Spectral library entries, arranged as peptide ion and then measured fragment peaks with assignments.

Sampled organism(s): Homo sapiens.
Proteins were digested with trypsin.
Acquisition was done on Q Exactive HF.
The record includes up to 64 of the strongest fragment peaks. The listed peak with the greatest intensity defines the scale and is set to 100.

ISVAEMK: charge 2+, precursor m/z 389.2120
Masse 129.10 Int. 100 [y1-H2O]
Masse 216.98 Int. 50
Masse 248.97 Int. 45
Masse 664.33 Int. 38 [y6]
Masse 214.99 Int. 28
Masse 147.11 Int. 25 [y1]
Masse 250.97 Int. 24
Masse 536.24 Int. 23
Masse 136.97 Int. 21
Masse 278.15 Int. 21 [y2]
Masse 310.97 Int. 16
Masse 130.09 Int. 15 [y1-NH3]
Masse 175.12 Int. 14
Masse 518.23 Int. 13
Masse 154.99 Int. 12
Masse 266.98 Int. 12
Masse 138.97 Int. 8
Masse 120.08 Int. 7
Masse 259.09 Int. 7
Masse 104.05 Int. 7 [immonium M]
Masse 308.97 Int. 7
Masse 577.29 Int. 6 [y5]
Masse 156.98 Int. 6
Masse 324.16 Int. 6 [y6-NH3^2+]
Masse 268.98 Int. 6
Masse 230.96 Int. 5
Masse 306.02 Int. 3
Masse 332.67 Int. 3 [y6^2+]
Masse 235.00 Int. 3
Masse 448.25 Int. 3
Masse 407.19 Int. 3 [y3]
Masse 110.07 Int. 3
Masse 232.96 Int. 3
Masse 646.32 Int. 3 [y6-H2O]
Masse 249.00 Int. 3
Masse 173.13 Int. 3 [a2]
Masse 371.23 Int. 3 [b4]
Masse 284.16 Int. 2
Masse 136.08 Int. 2
Masse 369.18 Int. 2
Masse 208.65 Int. 2
Masse 102.06 Int. 2 [immonium E]
Masse 625.38 Int. 2
Masse 183.11 Int. 2 [b2-H2O]
Masse 181.13 Int. 2
Masse 277.66 Int. 2
Masse 336.19 Int. 2
Masse 242.18 Int. 2
Masse 187.14 Int. 2
Masse 347.20 Int. 2
Masse 630.31 Int. 2
Masse 159.08 Int. 2
Masse 554.32 Int. 2
Masse 554.21 Int. 2
Masse 426.19 Int. 2
Masse 258.14 Int. 2 [internal-SVA]
Masse 153.14 Int. 2
Masse 441.41 Int. 2
Masse 172.99 Int. 1
Masse 201.12 Int. 1 [b2]
Masse 570.26 Int. 1
Masse 199.07 Int. 1
Masse 107.58 Int. 1
Assignment confidence: 0.95